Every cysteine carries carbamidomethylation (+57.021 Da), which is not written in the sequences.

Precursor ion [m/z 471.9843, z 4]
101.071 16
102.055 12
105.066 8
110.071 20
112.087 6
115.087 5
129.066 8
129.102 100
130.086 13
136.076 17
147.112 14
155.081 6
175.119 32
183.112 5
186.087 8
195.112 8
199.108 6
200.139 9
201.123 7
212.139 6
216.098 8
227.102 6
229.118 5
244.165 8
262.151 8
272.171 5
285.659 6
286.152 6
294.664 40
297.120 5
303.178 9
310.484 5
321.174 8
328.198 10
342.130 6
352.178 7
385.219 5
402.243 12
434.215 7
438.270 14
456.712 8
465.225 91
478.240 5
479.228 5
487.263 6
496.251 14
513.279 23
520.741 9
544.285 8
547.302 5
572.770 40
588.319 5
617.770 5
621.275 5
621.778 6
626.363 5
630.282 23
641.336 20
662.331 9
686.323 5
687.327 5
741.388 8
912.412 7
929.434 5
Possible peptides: {"KAQGQLDSQPEDQRER": "confident"}
Mass error: -0.2 ppm
Species: Homo sapiens
Precursor neutral mass: 1883.908 Da
Order not fixed by the main ion series: K1-A2, S8-Q9, P10-E11, Q13-E15
Matched peaks:
101.071 16 imm. Q
102.055 12 imm. E
105.066 8 none
110.071 20 none
112.087 6 imm. R-NH3
115.087 5 none
129.066 8 none
129.102 100 none
130.086 13 none
136.076 17 none
147.112 14 none
155.081 6 none
175.119 32 y1
183.112 5 b2-NH3
186.087 8 internal-QG
195.112 8 none
199.108 6 internal-PE-CO
200.139 9 b2
201.123 7 internal-LD-CO
212.139 6 none
216.098 8 internal-SQ
227.102 6 internal-PE
229.118 5 internal-LD
244.165 8 none
262.151 8 none
272.171 5 none
285.659 6 y4-H2O(2+)
286.152 6 y2-H2O
294.664 40 y4(2+)
297.120 5 none
303.178 9 none
310.484 5 y7(3+)
321.174 8 none
328.198 10 b3
342.130 6 internal-PED
352.178 7 y5(2+)
385.219 5 b4
402.243 12 none
434.215 7 none
438.270 14 none
456.712 8 y7-NH3(2+)
465.225 91 y7(2+)
478.240 5 none
479.228 5 none
487.263 6 none
496.251 14 b5-NH3
513.279 23 b5
520.741 9 y8-NH3(2+)
544.285 8 none
547.302 5 none
572.770 40 y9(2+)
588.319 5 y4
617.770 5 none
621.275 5 y10-H2O(2+)
621.778 6 y10-H2O(2+) iso1
626.363 5 b6
630.282 23 y10(2+)
641.336 20 none
662.331 9 none
686.323 5 y5-NH3
687.327 5 none
741.388 8 b7
912.412 7 y7-NH3
929.434 5 y7

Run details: The sample is from Homo sapiens. Recorded for this sample: strain: VCaP; material: prostate cancer cell line. Digestion protease: trypsin. Which instrument and fragmentation? Q Exactive Plus and HCD.